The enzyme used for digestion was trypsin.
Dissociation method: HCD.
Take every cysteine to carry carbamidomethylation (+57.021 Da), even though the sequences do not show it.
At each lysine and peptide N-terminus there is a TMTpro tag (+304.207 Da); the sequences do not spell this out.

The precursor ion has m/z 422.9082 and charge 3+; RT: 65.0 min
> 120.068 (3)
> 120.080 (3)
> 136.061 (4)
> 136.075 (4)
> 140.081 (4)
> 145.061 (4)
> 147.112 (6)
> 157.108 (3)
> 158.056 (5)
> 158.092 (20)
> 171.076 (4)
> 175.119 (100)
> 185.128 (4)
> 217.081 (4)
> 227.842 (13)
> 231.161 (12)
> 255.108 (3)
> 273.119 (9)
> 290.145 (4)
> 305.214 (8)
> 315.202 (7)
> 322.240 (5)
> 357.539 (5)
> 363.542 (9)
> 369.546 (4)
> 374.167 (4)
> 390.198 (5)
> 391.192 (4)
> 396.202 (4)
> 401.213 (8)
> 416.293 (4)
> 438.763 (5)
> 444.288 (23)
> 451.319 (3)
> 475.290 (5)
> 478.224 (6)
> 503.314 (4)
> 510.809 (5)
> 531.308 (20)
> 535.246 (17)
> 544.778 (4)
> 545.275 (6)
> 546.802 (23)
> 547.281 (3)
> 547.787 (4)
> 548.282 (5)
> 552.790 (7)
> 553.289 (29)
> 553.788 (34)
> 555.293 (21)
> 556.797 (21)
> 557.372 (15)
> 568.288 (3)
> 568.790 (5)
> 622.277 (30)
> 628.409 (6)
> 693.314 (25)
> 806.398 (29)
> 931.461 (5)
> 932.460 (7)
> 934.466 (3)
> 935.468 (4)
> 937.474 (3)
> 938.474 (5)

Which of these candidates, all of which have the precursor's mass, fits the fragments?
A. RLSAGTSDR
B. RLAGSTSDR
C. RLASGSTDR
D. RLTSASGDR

RLASGSTDR, candidate C. Per candidate, the matched b and y ions number 8 for A, 8 for B, 11 for C and 6 for D.

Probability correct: 99%
Ion assignments: y1 (175.119), y6 (622.277), y8 (806.398), y7 (693.314), b8(2+) (546.802), y1-NH3 (158.092), y5 (535.246), b2-NH3 (557.372), b1(2+) (231.161), y2-NH3 (273.119), whole tag (305.214), y4 (478.224), b3-NH3 (628.409), b6(2+) (438.763), y2 (290.145), int(LA) (185.128), int(SG) (145.061), int(TD) (217.081), y3 (391.192), y3-NH3 (374.167), y1-H2O (157.108)